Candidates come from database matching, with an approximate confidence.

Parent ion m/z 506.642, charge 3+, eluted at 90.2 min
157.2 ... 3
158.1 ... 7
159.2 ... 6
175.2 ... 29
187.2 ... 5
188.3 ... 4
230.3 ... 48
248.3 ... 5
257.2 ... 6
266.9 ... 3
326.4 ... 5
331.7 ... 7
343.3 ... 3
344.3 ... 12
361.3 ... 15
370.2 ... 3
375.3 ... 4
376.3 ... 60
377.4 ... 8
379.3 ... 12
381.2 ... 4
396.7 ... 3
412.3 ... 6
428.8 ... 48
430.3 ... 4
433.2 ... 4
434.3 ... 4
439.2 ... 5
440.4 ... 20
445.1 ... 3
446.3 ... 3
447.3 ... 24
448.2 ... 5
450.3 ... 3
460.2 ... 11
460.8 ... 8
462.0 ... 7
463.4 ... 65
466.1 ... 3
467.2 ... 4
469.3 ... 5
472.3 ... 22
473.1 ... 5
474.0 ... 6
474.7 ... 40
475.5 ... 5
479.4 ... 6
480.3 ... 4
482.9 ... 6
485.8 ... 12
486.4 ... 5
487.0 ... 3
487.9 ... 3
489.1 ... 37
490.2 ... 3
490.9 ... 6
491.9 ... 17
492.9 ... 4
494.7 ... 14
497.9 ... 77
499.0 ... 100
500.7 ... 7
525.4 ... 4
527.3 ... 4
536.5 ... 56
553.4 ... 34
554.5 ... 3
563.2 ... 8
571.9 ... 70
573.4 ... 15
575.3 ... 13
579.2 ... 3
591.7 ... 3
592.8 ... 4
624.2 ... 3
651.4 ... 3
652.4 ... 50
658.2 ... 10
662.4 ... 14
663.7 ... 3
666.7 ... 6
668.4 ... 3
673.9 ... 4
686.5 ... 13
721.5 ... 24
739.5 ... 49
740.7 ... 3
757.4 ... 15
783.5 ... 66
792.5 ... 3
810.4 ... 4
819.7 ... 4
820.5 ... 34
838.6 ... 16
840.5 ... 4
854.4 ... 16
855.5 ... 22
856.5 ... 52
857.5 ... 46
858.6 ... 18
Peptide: [+229.1629]-TPVMVVSAGAK[+229.1629] 99%
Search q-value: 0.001
Observed mass: 1516.904 Da
Order taken from the database: T1-M4, A8-G9
Fragment ions:
376.3,y1
377.4,y1 M+1
379.3,b5 2+
428.8,b6 2+
447.3,y2
448.2,y2 M+1
463.4,b7-H2O 2+
472.3,b7 2+
499.0,b8-H2O 2+
536.5,b9 2+
571.9,b10 2+
575.3,y4
658.2,b4
662.4,y5
757.4,b5
838.6,b6-H2O
856.5,b6

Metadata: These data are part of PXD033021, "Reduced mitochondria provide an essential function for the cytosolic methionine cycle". The specimen is from Paratrimastix pyriformis. Digestion of the proteins employed trypsin. Spectra were acquired by CID fragmentation; the instrument was Orbitrap Fusion. The fragment scans are low resolution (about ±0.5 m/z).